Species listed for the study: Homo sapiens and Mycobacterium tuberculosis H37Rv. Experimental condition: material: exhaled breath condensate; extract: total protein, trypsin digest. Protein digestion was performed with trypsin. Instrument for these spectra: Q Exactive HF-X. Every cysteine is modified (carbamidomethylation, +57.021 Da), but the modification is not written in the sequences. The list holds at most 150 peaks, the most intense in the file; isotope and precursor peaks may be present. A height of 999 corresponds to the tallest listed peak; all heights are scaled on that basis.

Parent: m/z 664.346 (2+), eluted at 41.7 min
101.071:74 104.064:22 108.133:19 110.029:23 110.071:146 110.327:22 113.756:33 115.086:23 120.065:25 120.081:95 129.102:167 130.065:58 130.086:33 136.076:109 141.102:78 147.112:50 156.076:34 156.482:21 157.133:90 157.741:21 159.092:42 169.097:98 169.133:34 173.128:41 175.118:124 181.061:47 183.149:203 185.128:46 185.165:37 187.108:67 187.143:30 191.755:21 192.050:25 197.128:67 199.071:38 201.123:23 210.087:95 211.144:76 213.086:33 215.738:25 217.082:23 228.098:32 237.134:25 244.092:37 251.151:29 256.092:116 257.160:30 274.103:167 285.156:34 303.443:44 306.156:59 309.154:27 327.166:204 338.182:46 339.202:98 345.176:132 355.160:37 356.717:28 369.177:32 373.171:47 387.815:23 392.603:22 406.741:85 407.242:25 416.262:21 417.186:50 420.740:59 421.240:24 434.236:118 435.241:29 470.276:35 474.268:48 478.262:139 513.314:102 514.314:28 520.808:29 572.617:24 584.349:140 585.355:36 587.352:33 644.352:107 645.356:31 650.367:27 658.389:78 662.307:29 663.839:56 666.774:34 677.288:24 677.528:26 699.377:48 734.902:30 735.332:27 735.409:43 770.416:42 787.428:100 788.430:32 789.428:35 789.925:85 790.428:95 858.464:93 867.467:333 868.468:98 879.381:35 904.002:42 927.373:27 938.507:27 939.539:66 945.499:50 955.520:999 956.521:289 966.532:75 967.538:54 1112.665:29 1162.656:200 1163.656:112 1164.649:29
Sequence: ESGVPAEALALDR
Posterior probability: 99%
Modified residues: none
Chemical formula: C56H94N16O21
Theoretical neutral mass: 1326.6779 Da
Backbone bonds with an ion: 9 of 12
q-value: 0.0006
Protein match: Glutamyl-tRNA reductase (hemA, P9WMP7)
Measured neutral mass: 1326.677 Da
Fragment assignments: 175.118 is y1 | 474.268 is y4 | 587.352 is y5 | 658.389 is y6 | 787.428 is y7 | 858.464 is y8 | 955.520 is y9 | 478.262 is y9²⁺ | 217.082 is b2 | 274.103 is b3 | 373.171 is b4 | 770.416 is y7-NH3 | 938.507 is y9-NH3 | 199.071 is b2-H2O | 256.092 is b3-H2O | 355.160 is b4-H2O | 345.176 is a4 | 369.177 is int(PAEA) | 788.430 is y7 isotope | 956.521 is y9 isotope
Likely interfering peptide: LAPIQPAHPVVPADAPGALR, charge 3, m/z 664.05; its peaks: 185.128 is b2 | 416.262 is y4 | 513.314 is y5 | 584.349 is y6 | 699.377 is y7 | 867.467 is y9 | 966.532 is y10 | 1162.656 is y12